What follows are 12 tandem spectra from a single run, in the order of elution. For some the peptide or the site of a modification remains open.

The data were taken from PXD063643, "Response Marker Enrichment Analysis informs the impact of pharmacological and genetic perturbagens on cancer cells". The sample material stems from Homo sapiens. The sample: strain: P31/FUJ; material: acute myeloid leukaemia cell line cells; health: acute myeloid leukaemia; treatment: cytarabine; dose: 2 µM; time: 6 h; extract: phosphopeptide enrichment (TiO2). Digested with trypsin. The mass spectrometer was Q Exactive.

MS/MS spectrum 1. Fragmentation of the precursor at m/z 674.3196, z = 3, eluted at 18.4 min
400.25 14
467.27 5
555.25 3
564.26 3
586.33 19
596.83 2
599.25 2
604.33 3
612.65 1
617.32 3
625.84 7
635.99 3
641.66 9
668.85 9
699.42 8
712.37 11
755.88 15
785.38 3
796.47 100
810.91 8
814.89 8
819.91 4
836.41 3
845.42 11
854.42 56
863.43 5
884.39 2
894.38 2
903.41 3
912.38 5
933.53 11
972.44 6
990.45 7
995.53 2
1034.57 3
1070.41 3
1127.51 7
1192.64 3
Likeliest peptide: SKS(+79.97)QSSGSSATHPISVPGAR
Confidence: 0.65
Close rivals: S(+79.97)KSQSSGSSATHPISVPGAR (prob. 0.30)
Matched peaks for the first candidate:
796.47 y(8)+
854.42 y(18)-H3PO4++
586.33 y(6)+
755.88 y(16)++
712.37 y(15)++
933.53 y(9)+
641.66 prec-H3PO4+++
668.85 y(14)++
810.91 b(17)-H3PO4++
699.42 y(7)+
1127.51 b(12)-H3PO4+
990.45 b(11)-H3PO4+
467.27 y(9)++
819.91 y(17)++
1034.57 y(10)+
564.26 b(12)-H3PO4++
903.41 y(18)++
1070.41 b(11)-H2O+
1192.64 y(12)+
596.83 y(12)++

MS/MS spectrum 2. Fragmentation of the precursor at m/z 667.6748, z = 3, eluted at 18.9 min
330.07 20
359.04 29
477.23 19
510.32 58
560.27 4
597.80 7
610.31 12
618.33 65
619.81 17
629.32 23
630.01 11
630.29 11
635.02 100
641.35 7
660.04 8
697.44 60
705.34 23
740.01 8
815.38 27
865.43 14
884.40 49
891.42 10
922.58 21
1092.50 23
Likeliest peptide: RVGMADANS(+79.97)PPKPLSKPR
Confidence: 0.90
Close rivals: nothing close
Matched peaks:
635.02 prec-H3PO4+++
697.44 y(6)+
510.32 y(9)++
884.40 b(9)-H3PO4+
815.38 b(8)+
922.58 y(8)+
865.43 b(16)++
630.29 b(6)+

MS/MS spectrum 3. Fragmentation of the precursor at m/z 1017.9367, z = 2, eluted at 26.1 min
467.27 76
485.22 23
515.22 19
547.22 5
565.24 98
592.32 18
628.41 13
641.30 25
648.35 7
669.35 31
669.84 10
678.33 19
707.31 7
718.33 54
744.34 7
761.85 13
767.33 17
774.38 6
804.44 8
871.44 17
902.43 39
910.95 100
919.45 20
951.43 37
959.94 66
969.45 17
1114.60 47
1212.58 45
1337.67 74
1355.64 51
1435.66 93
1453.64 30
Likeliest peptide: QNTASPGS(+79.97)PVNSHLPGS(+79.97)PK
Confidence: 0.90
Close rivals: nothing close
Matched peaks:
565.24 y(5)+
1435.66 y(14)-H3PO4+
718.33 y(14)-H3PO4++
1114.60 y(11)-H3PO4+
1212.58 y(11)+
902.43 y(8)+
1453.64 b(14)-NH3+
641.30 y(12)-H3PO4++
678.33 y(6)+
767.33 y(14)++
761.85 y(15)-H3PO4++
804.44 y(8)-H3PO4+
648.35 internal-PVNSHL
547.22 y(5)-H2O+

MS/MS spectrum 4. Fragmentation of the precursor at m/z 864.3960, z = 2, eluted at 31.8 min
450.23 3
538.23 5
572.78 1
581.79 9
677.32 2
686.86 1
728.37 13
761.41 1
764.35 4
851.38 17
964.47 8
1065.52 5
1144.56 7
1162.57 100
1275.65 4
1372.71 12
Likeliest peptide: SST(+79.97)PLPTISSSAENTR
Confidence: 0.85
Close rivals: S(+79.97)STPLPTISSSAENTR (prob. 0.05); SS(+79.97)TPLPTISSSAENTR (prob. 0.05)
Matched peaks for the first candidate:
1162.57 y(11)+
851.38 y(8)+
728.37 y(14)-H3PO4++
1372.71 y(13)+
581.79 y(11)++
964.47 y(9)+
1144.56 y(11)-H2O+
1065.52 y(10)+
764.35 y(7)+
1275.65 y(12)+
677.32 y(6)+
572.78 y(11)-H2O++
686.86 y(13)++

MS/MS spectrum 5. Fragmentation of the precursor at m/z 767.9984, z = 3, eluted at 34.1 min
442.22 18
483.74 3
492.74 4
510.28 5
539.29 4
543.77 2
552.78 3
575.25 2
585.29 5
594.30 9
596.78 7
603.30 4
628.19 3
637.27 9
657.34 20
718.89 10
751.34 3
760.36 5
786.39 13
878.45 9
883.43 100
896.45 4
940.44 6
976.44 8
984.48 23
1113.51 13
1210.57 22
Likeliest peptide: KRPTS(+79.97)TSSS(+79.97)PETPEFSTFR
Confidence: 0.20
Close rivals: KRPT(+79.97)STSSS(+79.97)PETPEFSTFR (prob. 0.15); KRPTSTS(+79.97)SS(+79.97)PETPEFSTFR (prob. 0.10); KRPTST(+79.97)SSS(+79.97)PETPEFSTFR (prob. 0.10)
Matched peaks for the first candidate:
883.43 y(7)+
984.48 y(8)+
1210.57 y(10)+
657.34 y(5)+
442.22 y(7)++
786.39 y(6)+
1113.51 y(9)+
596.78 y(10)-H2O++
510.28 y(4)+
492.74 y(8)++
483.74 y(8)-H2O++
751.34 b(6)+

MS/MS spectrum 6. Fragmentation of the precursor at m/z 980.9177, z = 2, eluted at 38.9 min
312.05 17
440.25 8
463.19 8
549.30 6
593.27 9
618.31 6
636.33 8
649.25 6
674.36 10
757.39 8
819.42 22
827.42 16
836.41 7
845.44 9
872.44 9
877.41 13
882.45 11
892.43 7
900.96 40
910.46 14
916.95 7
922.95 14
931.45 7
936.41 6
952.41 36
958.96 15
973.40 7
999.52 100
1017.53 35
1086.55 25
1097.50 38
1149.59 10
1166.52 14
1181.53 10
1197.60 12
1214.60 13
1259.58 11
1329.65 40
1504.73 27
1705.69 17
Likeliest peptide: ADEFADQSPGNLS(+79.97)SSSLR
Confidence: 0.65
Close rivals: ADEFADQS(+79.97)PGNLSSSSLR (prob. 0.20)
Matched peaks for the first candidate:
999.52 y(10)-H3PO4+
1329.65 y(13)-H3PO4+
1097.50 y(10)+
1086.55 y(11)-H3PO4+
1166.52 y(11)-H2O+
1214.60 y(12)-H3PO4+
845.44 y(8)-H3PO4+
463.19 b(4)+
649.25 b(6)+
936.41 y(17)-H2O++
618.31 y(6)-H3PO4+
549.30 y(5)+

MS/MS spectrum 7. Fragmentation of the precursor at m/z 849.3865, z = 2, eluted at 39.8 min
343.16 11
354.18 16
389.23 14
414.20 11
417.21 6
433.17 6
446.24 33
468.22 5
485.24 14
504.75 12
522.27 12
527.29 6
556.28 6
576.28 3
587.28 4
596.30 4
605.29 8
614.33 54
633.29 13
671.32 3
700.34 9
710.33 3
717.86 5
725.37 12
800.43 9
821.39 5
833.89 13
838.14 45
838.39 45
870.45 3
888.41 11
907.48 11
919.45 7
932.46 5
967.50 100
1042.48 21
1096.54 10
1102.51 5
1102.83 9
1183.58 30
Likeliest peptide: SLS(+79.97)FSEPQQPAPAMK
Confidence: 0.85
Close rivals: S(+79.97)LSFSEPQQPAPAMK (prob. 0.15)
Matched peaks for the first candidate:
967.50 y(9)+
614.33 y(6)+
446.24 y(4)+
1183.58 y(11)+
354.18 internal-PQQ
633.29 b(6)-H3PO4+
522.27 internal-PQQPA
725.37 y(7)-NH3+
1096.54 y(10)+
700.34 y(13)-H3PO4++
417.21 b(4)-H3PO4+
870.45 y(8)+

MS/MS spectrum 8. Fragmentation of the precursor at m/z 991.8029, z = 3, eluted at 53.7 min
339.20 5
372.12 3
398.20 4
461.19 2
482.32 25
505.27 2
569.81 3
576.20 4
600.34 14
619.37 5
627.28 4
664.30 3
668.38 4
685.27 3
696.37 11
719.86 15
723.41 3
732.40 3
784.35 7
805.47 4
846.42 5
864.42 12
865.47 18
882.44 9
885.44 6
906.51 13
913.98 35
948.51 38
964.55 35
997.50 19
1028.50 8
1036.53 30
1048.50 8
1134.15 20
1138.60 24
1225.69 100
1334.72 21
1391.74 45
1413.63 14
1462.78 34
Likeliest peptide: TVQS(+79.97)PNSSVPS(+79.97)PGLAGPVTMTSVHPPIR
Confidence: 0.65
Close rivals: TVQSPNS(+79.97)SVPS(+79.97)PGLAGPVTMTSVHPPIR (prob. 0.10); T(+79.97)VQSPNSSVPS(+79.97)PGLAGPVTMTSVHPPIR (prob. 0.10); TVQSPNSS(+79.97)VPS(+79.97)PGLAGPVTMTSVHPPIR (prob. 0.05)
Matched peaks for the first candidate:
1391.74 y(13)+
948.51 y(19)-H3PO4++
1462.78 y(14)+
482.32 y(4)+
1138.60 y(10)+
1334.72 y(12)+
997.50 y(19)++
865.47 y(17)++
1413.63 b(14)-H3PO4+
906.51 y(8)+
696.37 y(13)++
882.44 b(9)-H3PO4+
619.37 y(5)+
339.20 internal-PGLA
805.47 y(7)+
576.20 b(5)-NH3+
398.20 b(4)-H3PO4+
569.81 y(10)++

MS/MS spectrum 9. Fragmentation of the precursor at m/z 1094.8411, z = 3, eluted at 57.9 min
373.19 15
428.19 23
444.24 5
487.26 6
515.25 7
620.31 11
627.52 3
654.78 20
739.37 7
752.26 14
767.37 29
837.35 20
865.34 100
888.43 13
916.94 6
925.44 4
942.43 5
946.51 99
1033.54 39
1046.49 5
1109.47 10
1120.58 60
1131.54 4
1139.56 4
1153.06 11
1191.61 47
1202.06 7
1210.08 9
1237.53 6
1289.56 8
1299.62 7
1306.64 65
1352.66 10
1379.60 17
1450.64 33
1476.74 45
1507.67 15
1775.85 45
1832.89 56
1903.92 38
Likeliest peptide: RSDS(+79.97)PEIPFQAAAGPSDGLDASSPGNSFVGLR
Confidence: 0.70
Close rivals: RS(+79.97)DSPEIPFQAAAGPSDGLDASSPGNSFVGLR (prob. 0.15)
Matched peaks for the first candidate:
865.34 b(7)+
946.51 y(9)+
1306.64 y(13)+
1120.58 y(11)+
1832.89 y(19)+
1191.61 y(12)+
1775.85 y(18)+
1476.74 y(15)+
1033.54 y(10)+
1903.92 y(20)+
1450.64 b(13)+
767.37 b(7)-H3PO4+
428.19 b(4)-H3PO4+
837.35 a(7)+
654.78 b(11)++
1379.60 b(12)+
373.19 internal-PFQ
1507.67 b(14)+
752.26 b(6)+
888.43 y(18)++
1109.47 b(9)+
1352.66 b(13)-H3PO4+
916.94 y(19)++
1237.53 b(10)+
1139.56 b(10)-H3PO4+

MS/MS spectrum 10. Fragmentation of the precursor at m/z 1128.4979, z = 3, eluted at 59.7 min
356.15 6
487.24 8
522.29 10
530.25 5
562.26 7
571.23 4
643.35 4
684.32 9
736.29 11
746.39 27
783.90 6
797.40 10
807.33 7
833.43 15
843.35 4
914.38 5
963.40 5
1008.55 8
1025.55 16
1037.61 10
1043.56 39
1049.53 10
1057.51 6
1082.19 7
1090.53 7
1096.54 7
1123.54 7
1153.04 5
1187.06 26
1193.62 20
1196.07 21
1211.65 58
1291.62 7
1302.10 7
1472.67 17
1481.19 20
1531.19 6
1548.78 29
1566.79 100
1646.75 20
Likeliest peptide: LLGS(+79.97)SEDLSSDSES(+79.97)HLPEEPAPLSPQQAFR
Confidence: 0.10
Close rivals: LLGSS(+79.97)EDLSSDSES(+79.97)HLPEEPAPLSPQQAFR (prob. 0.10); LLGS(+79.97)SEDLSSDS(+79.97)ESHLPEEPAPLSPQQAFR (prob. 0.05); LLGS(+79.97)SEDLSS(+79.97)DSESHLPEEPAPLSPQQAFR (prob. 0.05)
Matched peaks for the first candidate:
1566.79 y(14)+
1211.65 y(11)+
1043.56 y(9)+
1548.78 y(14)-H2O+
746.39 y(6)+
1196.07 y(22)-H3PO4++
1025.55 y(9)-H2O+
833.43 y(7)+
797.40 b(8)-H3PO4+
522.29 y(9)++
684.32 b(7)-H3PO4+
783.90 y(14)++

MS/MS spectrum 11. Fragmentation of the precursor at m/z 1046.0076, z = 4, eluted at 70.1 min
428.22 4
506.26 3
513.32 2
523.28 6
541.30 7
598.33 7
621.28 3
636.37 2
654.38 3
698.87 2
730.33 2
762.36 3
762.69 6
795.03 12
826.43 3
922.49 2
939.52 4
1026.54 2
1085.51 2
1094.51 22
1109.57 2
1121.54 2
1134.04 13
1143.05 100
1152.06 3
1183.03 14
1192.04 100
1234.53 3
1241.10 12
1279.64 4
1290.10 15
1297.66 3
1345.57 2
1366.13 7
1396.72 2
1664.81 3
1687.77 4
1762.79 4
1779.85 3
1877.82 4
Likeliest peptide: EALNIIGDISTSTVSTPVPPPVDDTWLQSASSHS(+79.97)PTPQR
Confidence: 0.55
Close rivals: EALNIIGDISTSTVSTPVPPPVDDTWLQSASS(+79.97)HSPTPQR (prob. 0.15); EALNIIGDISTSTVSTPVPPPVDDTWLQSAS(+79.97)SHSPTPQR (prob. 0.10); EALNIIGDISTSTVSTPVPPPVDDTWLQS(+79.97)ASSHSPTPQR (prob. 0.05)
Matched peaks for the first candidate:
1143.05 y(21)-H3PO4++
1192.04 y(21)++
1290.10 y(23)++
1183.03 y(21)-H2O++
795.03 y(21)+++
1241.10 y(23)-H3PO4++
598.33 y(5)+
541.30 b(5)+
523.28 b(5)-H2O+
1762.79 y(15)+
1877.82 y(16)+
939.52 b(9)+
654.38 b(6)+
826.43 b(8)+
621.28 internal-PPPVDD
1234.53 y(11)+
506.26 internal-PPPVD
1664.81 y(15)-H3PO4+
1297.66 b(13)-H2O+
1779.85 y(16)-H3PO4+
922.49 b(9)-NH3+
1396.72 b(14)-H2O+
1109.57 b(11)-H2O+
636.37 b(6)-H2O+
1026.54 b(10)+
730.33 y(19)+++

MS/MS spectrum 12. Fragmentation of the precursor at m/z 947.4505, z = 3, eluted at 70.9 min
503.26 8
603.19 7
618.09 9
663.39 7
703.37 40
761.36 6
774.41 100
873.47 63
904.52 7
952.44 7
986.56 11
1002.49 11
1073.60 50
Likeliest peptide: PLLT(+79.97)QQIQDEDDQYSLVASLDNVR
Confidence: 0.85
Close rivals: nothing close
Matched peaks:
774.41 y(7)+
873.47 y(8)+
1073.60 y(10)+
703.37 y(6)+
986.56 y(9)+
1002.49 b(8)+
503.26 y(4)+
663.39 b(6)-H3PO4+
904.52 b(8)-H3PO4+
761.36 b(6)+